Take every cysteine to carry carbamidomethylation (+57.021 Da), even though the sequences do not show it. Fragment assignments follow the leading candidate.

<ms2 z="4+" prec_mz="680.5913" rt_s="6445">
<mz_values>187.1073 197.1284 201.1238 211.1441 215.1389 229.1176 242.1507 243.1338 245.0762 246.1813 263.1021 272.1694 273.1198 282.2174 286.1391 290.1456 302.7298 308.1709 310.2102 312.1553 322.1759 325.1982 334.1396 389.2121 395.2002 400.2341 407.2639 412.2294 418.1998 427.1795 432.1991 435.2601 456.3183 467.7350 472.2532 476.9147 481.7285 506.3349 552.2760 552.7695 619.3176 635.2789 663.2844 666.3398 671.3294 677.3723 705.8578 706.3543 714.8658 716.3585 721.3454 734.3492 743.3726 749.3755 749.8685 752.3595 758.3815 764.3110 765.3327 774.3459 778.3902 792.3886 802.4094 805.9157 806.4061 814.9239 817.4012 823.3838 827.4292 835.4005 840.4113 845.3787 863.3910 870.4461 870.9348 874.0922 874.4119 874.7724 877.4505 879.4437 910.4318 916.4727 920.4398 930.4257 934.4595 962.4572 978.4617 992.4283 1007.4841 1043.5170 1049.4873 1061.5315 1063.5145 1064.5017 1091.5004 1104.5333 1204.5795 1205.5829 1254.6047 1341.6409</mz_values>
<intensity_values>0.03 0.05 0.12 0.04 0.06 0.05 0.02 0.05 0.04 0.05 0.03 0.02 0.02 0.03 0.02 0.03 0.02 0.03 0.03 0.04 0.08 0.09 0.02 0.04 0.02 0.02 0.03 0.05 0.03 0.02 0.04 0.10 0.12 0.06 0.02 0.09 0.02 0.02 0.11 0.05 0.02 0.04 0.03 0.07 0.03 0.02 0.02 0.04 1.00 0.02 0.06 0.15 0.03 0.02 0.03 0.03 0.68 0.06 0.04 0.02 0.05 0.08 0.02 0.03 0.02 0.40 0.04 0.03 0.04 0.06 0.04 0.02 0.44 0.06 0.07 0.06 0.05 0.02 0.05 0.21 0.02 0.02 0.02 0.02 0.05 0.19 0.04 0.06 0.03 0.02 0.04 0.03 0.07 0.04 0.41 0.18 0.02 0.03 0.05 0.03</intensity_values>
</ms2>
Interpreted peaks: 201.12 [b2+] | 215.14 [int. EL-CO] | 229.12 [int. EV] | 243.13 [int. EL] | 245.08 [int. DE] | 263.10 [int. FD] | 273.12 [y2-NH3+] | 290.15 [y2+] | 325.20 [int. PAR] | 389.21 [y3+] | 412.23 [int. SPAR] | 432.20 [b7++] | 472.25 [b4+] | 476.91 [y13+++] | 481.73 [b8++] | 552.28 [y4+] | 552.77 [y10++] | 619.32 [b5+] | 666.34 [y12++] | 705.86 [y13-H2O++] | 706.35 [y13-NH3++] | 714.87 [y13++] | 721.35 [b13-H2O++] | 734.35 [b6+] | 749.38 [y14-H2O++] | 749.87 [y14-NH3++] | 752.36 [y6+] | 758.38 [y14++] | 805.92 [y15-H2O++] | 806.41 [y15-NH3++] | 814.92 [y15++] | 835.40 [a7+] | 840.41 [y22+++] | 845.38 [b7-H2O+] | 863.39 [b7+] | 870.45 [y16-H2O++] | 870.93 [y16-NH3++] | 874.09 [y23+++] | 879.44 [y16++] | 910.43 [y8+] | 934.46 [a8+] | 962.46 [b8+] | 1007.48 [y9+] | 1091.50 [b9+] | 1104.53 [y10+] | 1204.58 [b10+] | 1205.58 [b10+ 13C]
Top candidate: VTDRFDEVELSPARPPSAAEYVDR
Estimated probability: 99%
Runners-up: none
Chemical formula: C118H183N33O41; Bond coverage: 18 of 23; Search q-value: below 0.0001; Neutral mass: 2718.336 Da

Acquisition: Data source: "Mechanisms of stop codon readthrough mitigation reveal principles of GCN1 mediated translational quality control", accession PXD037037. Species listed for the study: Caenorhabditis elegans and Homo sapiens. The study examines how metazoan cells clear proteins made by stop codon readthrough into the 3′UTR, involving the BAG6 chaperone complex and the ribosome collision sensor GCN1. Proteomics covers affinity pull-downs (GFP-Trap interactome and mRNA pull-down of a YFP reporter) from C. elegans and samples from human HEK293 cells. Digestion of the proteins employed trypsin. Recorded with HCD fragmentation (instrument: Q Exactive HF).